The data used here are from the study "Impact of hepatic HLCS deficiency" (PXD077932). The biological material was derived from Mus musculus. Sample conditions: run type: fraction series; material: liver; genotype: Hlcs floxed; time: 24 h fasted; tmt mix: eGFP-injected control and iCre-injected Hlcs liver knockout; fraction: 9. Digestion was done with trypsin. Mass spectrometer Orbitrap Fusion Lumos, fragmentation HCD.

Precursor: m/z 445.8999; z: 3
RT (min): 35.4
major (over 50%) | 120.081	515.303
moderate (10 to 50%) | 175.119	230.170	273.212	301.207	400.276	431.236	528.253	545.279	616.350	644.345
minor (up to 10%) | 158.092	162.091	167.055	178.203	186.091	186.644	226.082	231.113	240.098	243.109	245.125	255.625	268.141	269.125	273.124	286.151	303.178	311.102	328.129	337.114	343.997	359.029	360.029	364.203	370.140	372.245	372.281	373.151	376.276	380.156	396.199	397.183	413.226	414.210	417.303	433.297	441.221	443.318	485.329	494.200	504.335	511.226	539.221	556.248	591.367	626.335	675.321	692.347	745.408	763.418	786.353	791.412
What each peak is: 515.303 -> b3, 120.081 -> imm. F, 644.345 -> b4, 301.207 -> b1, 545.279 -> y4, 400.276 -> b2, 230.170 -> cleaved tag, 616.350 -> a4, 528.253 -> y4-17, 175.119 -> y1, 431.236 -> y3, 273.212 -> a1, 286.151 -> y2-17, 303.178 -> y2, 414.210 -> y3-17, 372.281 -> a2, 692.347 -> y5, 158.092 -> y1-17, 675.321 -> y5-17, 763.418 -> a5, 243.109 -> internal-NQ, 626.335 -> b4-18, 413.226 -> y3-18, 791.412 -> b5
Ranking:
* (+229.16)-AVDEFNQQR (0.99)
Modified residues: a TMT 6/10/11-plex tag on the N-terminus; Chemical formula: C54[13C]4H91N16[15N]O19; Monoisotopic mass: 1334.6782 Da; Intensity explained: 77%; Source protein: Aldehyde oxidase 3 (Aox3, G3X982); Location: 988-996; Organism: Mus musculus; Observed mass: 1334.678 Da; Order not shown by the fragments: none